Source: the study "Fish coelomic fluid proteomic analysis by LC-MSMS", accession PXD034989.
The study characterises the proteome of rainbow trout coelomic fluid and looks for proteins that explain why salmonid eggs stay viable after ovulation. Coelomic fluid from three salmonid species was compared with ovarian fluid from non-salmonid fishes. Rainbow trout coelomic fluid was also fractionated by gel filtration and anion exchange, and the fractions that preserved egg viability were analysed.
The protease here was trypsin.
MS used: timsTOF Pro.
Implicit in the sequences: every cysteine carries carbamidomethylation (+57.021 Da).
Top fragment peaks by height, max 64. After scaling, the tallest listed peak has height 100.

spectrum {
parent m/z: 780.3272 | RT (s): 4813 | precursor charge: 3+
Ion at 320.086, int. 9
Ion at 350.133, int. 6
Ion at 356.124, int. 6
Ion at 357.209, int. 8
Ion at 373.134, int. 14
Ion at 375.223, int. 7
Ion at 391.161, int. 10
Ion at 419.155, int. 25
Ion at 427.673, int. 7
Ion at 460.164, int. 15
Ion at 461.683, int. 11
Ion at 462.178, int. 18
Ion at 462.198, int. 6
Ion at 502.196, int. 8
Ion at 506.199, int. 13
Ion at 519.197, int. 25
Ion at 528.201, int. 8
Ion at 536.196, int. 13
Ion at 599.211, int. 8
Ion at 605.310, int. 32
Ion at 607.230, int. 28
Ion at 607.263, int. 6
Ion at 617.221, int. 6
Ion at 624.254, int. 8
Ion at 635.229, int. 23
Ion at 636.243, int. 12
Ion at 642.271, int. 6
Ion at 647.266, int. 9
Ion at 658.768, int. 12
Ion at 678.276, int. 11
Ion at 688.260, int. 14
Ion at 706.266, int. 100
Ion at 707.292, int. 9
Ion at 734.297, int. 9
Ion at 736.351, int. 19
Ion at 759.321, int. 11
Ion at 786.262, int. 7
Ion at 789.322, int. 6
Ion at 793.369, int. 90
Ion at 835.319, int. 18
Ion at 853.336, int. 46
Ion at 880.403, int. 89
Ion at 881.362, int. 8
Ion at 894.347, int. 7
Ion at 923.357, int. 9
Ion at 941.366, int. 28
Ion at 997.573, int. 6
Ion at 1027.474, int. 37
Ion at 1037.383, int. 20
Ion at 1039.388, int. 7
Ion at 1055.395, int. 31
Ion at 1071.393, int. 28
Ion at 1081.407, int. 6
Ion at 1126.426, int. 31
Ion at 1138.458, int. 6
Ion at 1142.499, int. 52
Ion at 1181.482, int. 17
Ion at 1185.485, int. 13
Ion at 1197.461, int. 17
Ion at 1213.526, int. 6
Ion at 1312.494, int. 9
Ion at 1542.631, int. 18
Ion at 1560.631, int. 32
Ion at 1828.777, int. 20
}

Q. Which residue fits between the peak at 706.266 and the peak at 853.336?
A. Gap 147.070: phenylalanine (F), residue mass 147.068.

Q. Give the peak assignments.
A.
| m/z | ion |
|---|---|
| 320.086 | b3 |
| 350.133 | FSD internal |
| 357.209 | y3-H2O |
| 373.134 | DAAD internal |
| 375.223 | y3 |
| 391.161 | a4 |
| 419.155 | b4 |
| 502.196 | b5-H2O |
| 605.310 | y5 |
| 607.263 | y11++ |
| 617.221 | b6-H2O |
| 635.229 | b6 |
| 642.271 | b7-CH4SO |
| 678.276 | a7 |
| 688.260 | b7-H2O |
| 706.266 | b7 |
| 736.351 | y6 |
| 793.369 | y7 |
| 835.319 | b8-H2O |
| 853.336 | b8 |
| 880.403 | y8 |
| 1027.474 | y9 |
| 1037.383 | b10-H2O |
| 1055.395 | b10 |
| 1126.426 | b11 |
| 1142.499 | y10 |
| 1197.461 | b12 |
| 1213.526 | y11 |
| 1312.494 | b13 |

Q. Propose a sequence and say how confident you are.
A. DM[Oxidation]GVTDAFSDAADFSGMTEEVK
Confidence in the match: 99%

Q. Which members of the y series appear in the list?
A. y3, y5, y6, y7, y8, y9, y10 and y11.